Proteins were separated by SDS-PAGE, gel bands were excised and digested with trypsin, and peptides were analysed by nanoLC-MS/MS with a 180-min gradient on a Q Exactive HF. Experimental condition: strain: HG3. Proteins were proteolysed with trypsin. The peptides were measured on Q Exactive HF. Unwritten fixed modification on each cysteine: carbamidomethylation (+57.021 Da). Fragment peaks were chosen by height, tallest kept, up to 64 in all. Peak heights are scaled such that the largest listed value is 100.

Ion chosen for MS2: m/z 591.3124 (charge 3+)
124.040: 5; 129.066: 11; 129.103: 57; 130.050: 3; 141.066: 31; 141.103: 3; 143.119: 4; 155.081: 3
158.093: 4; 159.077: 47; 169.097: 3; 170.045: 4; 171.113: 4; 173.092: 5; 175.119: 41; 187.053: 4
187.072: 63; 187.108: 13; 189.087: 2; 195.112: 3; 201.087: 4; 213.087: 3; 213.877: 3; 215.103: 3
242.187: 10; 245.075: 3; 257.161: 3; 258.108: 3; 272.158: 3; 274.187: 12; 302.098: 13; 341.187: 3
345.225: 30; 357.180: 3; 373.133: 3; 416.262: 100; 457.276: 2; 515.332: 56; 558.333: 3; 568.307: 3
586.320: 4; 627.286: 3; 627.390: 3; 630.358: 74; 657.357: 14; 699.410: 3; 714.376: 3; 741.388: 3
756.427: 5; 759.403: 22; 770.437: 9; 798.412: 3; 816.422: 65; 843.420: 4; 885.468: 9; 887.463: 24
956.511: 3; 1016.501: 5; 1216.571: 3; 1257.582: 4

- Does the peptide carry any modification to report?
  None to report.

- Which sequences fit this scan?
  {"GEIKKAEEAGEDVAAVR": "firm"}

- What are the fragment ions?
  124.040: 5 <?>; 129.066: 11 <internal-AG>; 129.103: 57 <?>; 130.050: 3 <?>; 141.066: 31 <?>; 141.103: 3 <?>; 143.119: 4 <internal-VA-CO>; 155.081: 3 <?>
158.093: 4 <y1-NH3>; 159.077: 47 <a2>; 169.097: 3 <?>; 170.045: 4 <?>; 171.113: 4 <internal-VA>; 173.092: 5 <internal-AE-CO>; 175.119: 41 <y1>; 187.053: 4 <?>
187.072: 63 <b2>; 187.108: 13 <internal-DV-CO>; 189.087: 2 <?>; 195.112: 3 <?>; 201.087: 4 <internal-AE>; 213.087: 3 <?>; 213.877: 3 <?>; 215.103: 3 <internal-DV>
242.187: 10 <internal-IK>; 245.075: 3 <internal-ED>; 257.161: 3 <y2-NH3>; 258.108: 3 <internal-EAG>; 272.158: 3 <a3>; 274.187: 12 <y2>; 302.098: 13 <internal-GED>; 341.187: 3 <?>
345.225: 30 <y3>; 357.180: 3 <internal-DVAA>; 373.133: 3 <internal-AGED>; 416.262: 100 <y4>; 457.276: 2 <internal-KKAE>; 515.332: 56 <y5>; 558.333: 3 <?>; 568.307: 3 <?>
586.320: 4 <?>; 627.286: 3 <?>; 627.390: 3 <b6>; 630.358: 74 <y6>; 657.357: 14 <?>; 699.410: 3 <?>; 714.376: 3 <?>; 741.388: 3 <y7-H2O>
756.427: 5 <b7>; 759.403: 22 <y7>; 770.437: 9 <?>; 798.412: 3 <y8-H2O>; 816.422: 65 <y8>; 843.420: 4 <?>; 885.468: 9 <b8>; 887.463: 24 <y9>
956.511: 3 <b9>; 1016.501: 5 <y10>; 1216.571: 3 <y12>; 1257.582: 4 <?>

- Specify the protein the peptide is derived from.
  Acyl-CoA carboxylase subunit beta (PWF71_05670, A0AAJ5VDB9, Microbacterium maritypicum), residues 456 to 472 (not unique: other genes encoding it, 2).

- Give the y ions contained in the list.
  y1, y2, y3, y4, y5, y6, y7, y8, y9, y10 and y12.

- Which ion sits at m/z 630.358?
  Peak at m/z 630.358, assigned y6: the last 6 residues (DVAAVR), charge 1+.

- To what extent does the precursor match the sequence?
  Compared with the calculated m/z (591.3110), the error amounts to +2.4 ppm.